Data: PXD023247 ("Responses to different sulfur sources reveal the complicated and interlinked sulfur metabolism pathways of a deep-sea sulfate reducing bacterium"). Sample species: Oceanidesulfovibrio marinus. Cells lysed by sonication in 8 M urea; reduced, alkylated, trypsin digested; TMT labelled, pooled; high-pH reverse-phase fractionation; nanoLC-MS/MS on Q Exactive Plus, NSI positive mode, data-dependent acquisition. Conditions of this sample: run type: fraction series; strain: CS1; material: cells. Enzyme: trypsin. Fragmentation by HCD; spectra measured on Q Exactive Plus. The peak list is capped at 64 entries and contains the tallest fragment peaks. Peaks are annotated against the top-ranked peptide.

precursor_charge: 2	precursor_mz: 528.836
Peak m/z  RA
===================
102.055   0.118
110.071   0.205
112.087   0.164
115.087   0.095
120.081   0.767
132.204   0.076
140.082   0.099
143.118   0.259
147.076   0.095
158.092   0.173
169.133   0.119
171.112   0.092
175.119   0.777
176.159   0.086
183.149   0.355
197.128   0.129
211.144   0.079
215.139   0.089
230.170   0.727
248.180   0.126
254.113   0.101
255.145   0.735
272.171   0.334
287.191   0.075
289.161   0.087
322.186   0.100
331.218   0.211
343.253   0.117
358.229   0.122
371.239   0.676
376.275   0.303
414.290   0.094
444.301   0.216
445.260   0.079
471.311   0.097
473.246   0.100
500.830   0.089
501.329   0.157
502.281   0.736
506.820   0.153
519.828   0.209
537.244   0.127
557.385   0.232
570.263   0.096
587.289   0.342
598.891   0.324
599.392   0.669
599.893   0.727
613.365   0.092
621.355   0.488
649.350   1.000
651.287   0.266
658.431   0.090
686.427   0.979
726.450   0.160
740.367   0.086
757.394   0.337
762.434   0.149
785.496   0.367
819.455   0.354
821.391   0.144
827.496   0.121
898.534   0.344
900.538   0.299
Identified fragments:
102.055 E immonium
112.087 R-17 immonium
158.092 y1-17
175.119 y1
230.170 whole tag
255.145 y2-17
272.171 y2
331.218 b1
371.239 y3
444.301 b2
519.828 precursor-18^2
557.385 b3
613.365 y5
658.431 a4
686.427 b4
726.450 y6
785.496 b5
Peptide matches: {"(tmt)-TLLEVPR": "confident, 99%"}
Modified residues: a TMT 6/10/11-plex tag on the N-terminus; Molecular formula: C45[13C]4H86N11[15N]O13; Intensity explained: 36%; Bond coverage: 6 of 6; Precursor neutral mass: 1055.657 Da; Order taken from the database: none